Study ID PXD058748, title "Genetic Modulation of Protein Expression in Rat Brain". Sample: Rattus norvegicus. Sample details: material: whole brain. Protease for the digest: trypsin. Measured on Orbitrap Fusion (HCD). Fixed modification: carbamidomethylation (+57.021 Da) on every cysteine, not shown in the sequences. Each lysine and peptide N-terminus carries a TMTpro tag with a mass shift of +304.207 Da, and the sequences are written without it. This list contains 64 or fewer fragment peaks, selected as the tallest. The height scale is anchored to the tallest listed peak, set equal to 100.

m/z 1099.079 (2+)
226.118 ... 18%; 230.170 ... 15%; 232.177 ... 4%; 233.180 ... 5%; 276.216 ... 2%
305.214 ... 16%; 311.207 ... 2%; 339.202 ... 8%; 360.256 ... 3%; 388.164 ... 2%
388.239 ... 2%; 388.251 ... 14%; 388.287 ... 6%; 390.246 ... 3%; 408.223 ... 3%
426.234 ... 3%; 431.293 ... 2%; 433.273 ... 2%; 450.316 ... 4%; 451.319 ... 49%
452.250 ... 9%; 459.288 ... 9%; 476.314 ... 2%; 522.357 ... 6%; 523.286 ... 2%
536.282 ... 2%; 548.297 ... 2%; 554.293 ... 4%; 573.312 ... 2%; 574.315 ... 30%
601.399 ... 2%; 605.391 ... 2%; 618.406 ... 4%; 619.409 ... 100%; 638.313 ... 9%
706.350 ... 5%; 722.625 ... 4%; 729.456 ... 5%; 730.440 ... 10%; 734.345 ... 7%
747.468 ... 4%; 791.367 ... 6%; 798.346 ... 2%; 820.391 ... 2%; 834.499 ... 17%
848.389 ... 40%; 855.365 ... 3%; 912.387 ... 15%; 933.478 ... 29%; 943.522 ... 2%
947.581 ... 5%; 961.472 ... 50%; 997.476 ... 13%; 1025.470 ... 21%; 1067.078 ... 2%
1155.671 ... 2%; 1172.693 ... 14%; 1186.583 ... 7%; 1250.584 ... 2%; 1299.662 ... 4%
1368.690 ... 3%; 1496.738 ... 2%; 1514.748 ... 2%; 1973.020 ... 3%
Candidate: M[Oxidation]ADCGGLPQISQPAK
Probability: 99%
Could also be: nothing close
Modifications: oxidation on M1; Elemental formula: C81[13C]14H159N21[15N]4O29S2; Backbone bonds with an ion: 13 of 14; Order taken from the database: P8-Q9
Fragment ions: 226.118 [int(PQ)] | 305.214 [whole tag] | 339.202 [int(LPQ)] | 388.164 [int(CGGL)] | 426.234 [int(PQIS)] | 451.319 [y1] | 452.250 [b1] | 459.288 [b2-CH4SO] | 522.357 [y2] | 523.286 [b2] | 554.293 [int(PQISQ)] | 574.315 [b3-CH4SO] | 601.399 [y3-H2O] | 619.409 [y3] | 638.313 [b3] | 729.456 [y4-H2O] | 730.440 [y4-NH3] | 734.345 [b4-CH4SO] | 747.468 [y4] | 791.367 [b5-CH4SO] | 798.346 [b4] | 834.499 [y5] | 848.389 [b6-CH4SO] | 855.365 [b5] | 912.387 [b6] | 947.581 [y6] | 961.472 [b7-CH4SO] | 997.476 [a7] | 1025.470 [b7] | 1067.078 [parent-CH4SO++] | 1155.671 [y8-NH3] | 1172.693 [y8] | 1186.583 [b9-CH4SO] | 1250.584 [b9] | 1299.662 [b10-CH4SO] | 1514.748 [b12-CH4SO]